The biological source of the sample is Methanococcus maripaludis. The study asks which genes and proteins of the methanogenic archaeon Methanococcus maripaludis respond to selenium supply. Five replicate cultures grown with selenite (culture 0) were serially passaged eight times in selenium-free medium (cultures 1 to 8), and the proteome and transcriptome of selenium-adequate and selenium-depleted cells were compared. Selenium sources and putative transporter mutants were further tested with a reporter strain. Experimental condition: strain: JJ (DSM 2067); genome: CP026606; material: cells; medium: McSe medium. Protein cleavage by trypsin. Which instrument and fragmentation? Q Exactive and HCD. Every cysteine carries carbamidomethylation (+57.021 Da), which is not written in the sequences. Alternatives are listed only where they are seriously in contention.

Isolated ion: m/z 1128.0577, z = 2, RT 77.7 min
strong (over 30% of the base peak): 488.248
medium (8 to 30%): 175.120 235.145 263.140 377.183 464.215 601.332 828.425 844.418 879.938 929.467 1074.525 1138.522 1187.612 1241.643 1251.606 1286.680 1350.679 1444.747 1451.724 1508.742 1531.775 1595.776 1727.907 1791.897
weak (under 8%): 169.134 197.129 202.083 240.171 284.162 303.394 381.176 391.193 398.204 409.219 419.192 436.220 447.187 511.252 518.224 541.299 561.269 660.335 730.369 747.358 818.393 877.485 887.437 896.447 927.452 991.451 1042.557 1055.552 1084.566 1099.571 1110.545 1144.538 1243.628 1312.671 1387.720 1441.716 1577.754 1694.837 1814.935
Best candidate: YVNSPVSGTVIFM(ox)NEIPSER (99%)
Mods: oxidation on M13 | Chemical formula: C99H155N25O33S | Bonds covered: 17 of 19 | Neutral mass: 2254.101 Da
Matched peaks: 488.248 (y4+), 1791.897 (y16+), 1251.606 (y10+), 1138.522 (y9+), 1595.776 (y14+), 175.120 (y1+), 1727.907 (y16-CH4SO+), 1074.525 (y9-CH4SO+), 235.145 (a2+), 1508.742 (y13+), 1187.612 (y10-CH4SO+), 1531.775 (y14-CH4SO+), 1444.747 (y13-CH4SO+), 263.140 (b2+), 601.332 (y5+), 377.183 (b3+), 464.215 (b4+), 844.418 (y7+), 1286.680 (y11-CH4SO+), 1451.724 (y12+), 1350.679 (y11+), 991.451 (y8+), 169.134 (int(PV-CO)), 202.083 (int(NS)), 284.162 (int(SPV)), 197.129 (int(PV)), 887.437 (b9-H2O+), 896.447 (y16++), 1387.720 (y12-CH4SO+), 398.204 (int(VNSP)), 1694.837 (y15+), 447.187 (b4-NH3+), 927.452 (y8-CH4SO+), 561.269 (b5+), 391.193 (y3+), 730.369 (y6+), 541.299 (int(PVSGTV)), 660.335 (b6+), 1099.571 (b11-H2O+), 436.220 (a4+), 1814.935 (y17-CH4SO+), 1577.754 (y14-H2O+)